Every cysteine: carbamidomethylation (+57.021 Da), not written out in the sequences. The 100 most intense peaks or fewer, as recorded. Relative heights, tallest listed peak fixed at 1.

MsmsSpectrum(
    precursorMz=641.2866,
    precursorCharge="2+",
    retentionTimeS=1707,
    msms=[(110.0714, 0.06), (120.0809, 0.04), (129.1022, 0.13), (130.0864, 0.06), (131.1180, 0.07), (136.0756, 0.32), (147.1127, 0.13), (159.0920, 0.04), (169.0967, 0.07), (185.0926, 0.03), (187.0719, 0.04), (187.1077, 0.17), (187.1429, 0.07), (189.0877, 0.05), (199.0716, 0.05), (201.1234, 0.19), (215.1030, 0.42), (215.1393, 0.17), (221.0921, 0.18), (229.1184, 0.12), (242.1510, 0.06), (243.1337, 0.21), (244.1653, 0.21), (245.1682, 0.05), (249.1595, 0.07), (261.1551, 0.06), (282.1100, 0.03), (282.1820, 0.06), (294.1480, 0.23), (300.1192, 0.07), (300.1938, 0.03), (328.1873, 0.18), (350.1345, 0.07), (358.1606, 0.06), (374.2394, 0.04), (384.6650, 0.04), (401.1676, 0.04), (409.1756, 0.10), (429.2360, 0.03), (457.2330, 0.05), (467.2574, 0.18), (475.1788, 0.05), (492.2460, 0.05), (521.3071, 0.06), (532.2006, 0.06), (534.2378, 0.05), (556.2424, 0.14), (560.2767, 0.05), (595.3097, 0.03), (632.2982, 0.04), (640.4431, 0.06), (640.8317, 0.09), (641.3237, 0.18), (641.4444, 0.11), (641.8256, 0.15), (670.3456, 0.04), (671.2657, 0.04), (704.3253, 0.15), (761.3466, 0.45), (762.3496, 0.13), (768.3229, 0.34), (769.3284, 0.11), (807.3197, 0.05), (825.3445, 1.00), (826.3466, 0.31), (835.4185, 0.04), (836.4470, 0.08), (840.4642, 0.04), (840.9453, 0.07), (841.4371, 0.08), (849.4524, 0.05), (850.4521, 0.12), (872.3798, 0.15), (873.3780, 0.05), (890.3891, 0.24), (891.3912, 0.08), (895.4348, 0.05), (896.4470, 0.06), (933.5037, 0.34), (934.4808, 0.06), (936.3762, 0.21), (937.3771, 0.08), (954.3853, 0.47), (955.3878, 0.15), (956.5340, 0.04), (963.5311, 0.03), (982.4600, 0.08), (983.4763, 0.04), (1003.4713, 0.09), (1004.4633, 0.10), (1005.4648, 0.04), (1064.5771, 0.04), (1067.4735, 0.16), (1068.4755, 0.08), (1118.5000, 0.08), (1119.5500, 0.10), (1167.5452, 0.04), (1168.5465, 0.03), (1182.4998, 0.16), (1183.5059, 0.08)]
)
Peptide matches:
- VDIEGPDFDM(ox)K, very high
Modifications: oxidation on M10
Molecular formula: C55H84N12O21S
Theoretical neutral mass: 1280.5595 Da
Error: -0.6 ppm
Neutral mass: 1280.559 Da
Peak labels: Imm-F = 120.0809, y1-H2O = 129.1022, y1-NH3 = 130.0864, y1 = 147.1127, a2 = 187.1077, b2 = 215.1030, y2 = 294.1480, a3 = 300.1938, b3 = 328.1873, int DIE = 358.1606, y6(2+) = 384.6650, y3 = 409.1756, a4 = 429.2360, b4 = 457.2330, int PDFD = 475.1788, y4-CH4SO = 492.2460, y9(2+) = 534.2378, y4 = 556.2424, y5 = 671.2657, y6-CH4SO = 704.3253, y7-CH4SO = 761.3466, y7-CH4SO isotope = 762.3496, y6 = 768.3229, y6 isotope = 769.3284, y7 = 825.3445, y7 isotope = 826.3466, y8-CH4SO = 890.3891, y8-CH4SO isotope = 891.3912, y8-H2O = 936.3762, y8-H2O isotope = 937.3771, y8 = 954.3853, y8 isotope = 955.3878, y9-CH4SO = 1003.4713, y9 = 1067.4735, y9 isotope = 1068.4755, y10-CH4SO = 1118.5000, y10 = 1182.4998, y10 isotope = 1183.5059

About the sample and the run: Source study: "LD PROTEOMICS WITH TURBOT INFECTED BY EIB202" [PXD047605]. This one is from Scophthalmus maximus. Sample details: material: liver lipid droplets; time: 48 hours post-injection; treatment: PBS injection (control). Protease used: trypsin. Mass spectrometer Q Exactive HF, fragmentation HCD.